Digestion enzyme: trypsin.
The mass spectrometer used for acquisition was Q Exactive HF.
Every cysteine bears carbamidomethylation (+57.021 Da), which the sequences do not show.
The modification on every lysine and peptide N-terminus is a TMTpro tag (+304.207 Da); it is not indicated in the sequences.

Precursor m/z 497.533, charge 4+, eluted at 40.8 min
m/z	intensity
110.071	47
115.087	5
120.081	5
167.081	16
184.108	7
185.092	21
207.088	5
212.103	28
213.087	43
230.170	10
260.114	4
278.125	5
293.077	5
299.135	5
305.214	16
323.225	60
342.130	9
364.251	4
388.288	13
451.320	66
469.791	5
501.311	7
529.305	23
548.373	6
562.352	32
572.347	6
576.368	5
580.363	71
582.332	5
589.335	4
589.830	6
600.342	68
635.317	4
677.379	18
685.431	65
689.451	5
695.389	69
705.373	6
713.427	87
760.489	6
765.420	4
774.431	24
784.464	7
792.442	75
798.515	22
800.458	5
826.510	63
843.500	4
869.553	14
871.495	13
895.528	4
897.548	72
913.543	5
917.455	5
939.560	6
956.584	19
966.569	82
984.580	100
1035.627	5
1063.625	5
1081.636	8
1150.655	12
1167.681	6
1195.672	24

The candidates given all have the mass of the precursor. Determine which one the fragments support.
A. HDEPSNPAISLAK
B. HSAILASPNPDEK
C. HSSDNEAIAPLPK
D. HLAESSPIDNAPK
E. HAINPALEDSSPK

HSAILASPNPDEK, candidate B.

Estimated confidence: confident, 99%
Assigned peaks: 451.32 y1, 580.36 y2, 695.39 y3, 792.44 y4, 529.31 b2, 600.34 b3, 713.43 b4, 826.51 b5, 897.55 b6, 984.58 b7, 1081.64 b8, 1195.67 b9, 562.35 y2-H2O, 677.38 y3-H2O, 774.43 y4-H2O, 582.33 b3-H2O, 966.57 b7-H2O, 1063.63 b8-H2O, 589.34 b9-H2O^2+, 589.83 b9-NH3^2+, 501.31 a2, 572.35 a3, 685.43 a4, 798.52 a5, 869.55 a6, 956.58 a7, 1167.68 a9, 167.08 internal-SP-H2O, 184.11 internal-PN-CO, 185.09 internal-SP, 212.10 internal-PN, 213.09 internal-PD, 299.14 internal-SPN, 342.13 internal-PDE, 110.07 Imm-H, 305.21 cleaved tag